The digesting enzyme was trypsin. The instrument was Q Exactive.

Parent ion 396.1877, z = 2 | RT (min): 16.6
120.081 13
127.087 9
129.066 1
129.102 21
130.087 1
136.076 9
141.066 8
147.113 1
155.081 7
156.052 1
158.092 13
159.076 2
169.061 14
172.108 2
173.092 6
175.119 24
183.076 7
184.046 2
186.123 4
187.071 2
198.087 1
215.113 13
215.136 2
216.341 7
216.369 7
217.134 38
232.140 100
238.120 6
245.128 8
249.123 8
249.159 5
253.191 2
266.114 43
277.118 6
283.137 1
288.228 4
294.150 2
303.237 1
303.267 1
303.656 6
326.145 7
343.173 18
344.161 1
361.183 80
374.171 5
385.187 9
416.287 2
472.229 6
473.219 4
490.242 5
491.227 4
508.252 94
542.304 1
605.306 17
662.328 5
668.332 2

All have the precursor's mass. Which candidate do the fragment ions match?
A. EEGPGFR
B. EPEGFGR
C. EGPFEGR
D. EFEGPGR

The answer is C.

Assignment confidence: confident, 99%
Identified fragments: 175.119 y1, 232.140 y2, 361.183 y3, 508.252 y4, 605.306 y5, 662.328 y6, 187.071 b2, 158.092 y1-NH3, 215.113 y2-NH3, 343.173 y3-H2O, 490.242 y4-H2O, 491.227 y4-NH3, 294.150 y5-H2O^2, 169.061 b2-H2O, 266.114 b3-H2O, 159.076 a2, 127.087 int. GP-CO, 155.081 int. GP, 217.134 int. PF-CO, 245.128 int. PF, 249.123 int. FE-CO, 277.118 int. FE, 374.171 int. PFE, 120.081 imm. F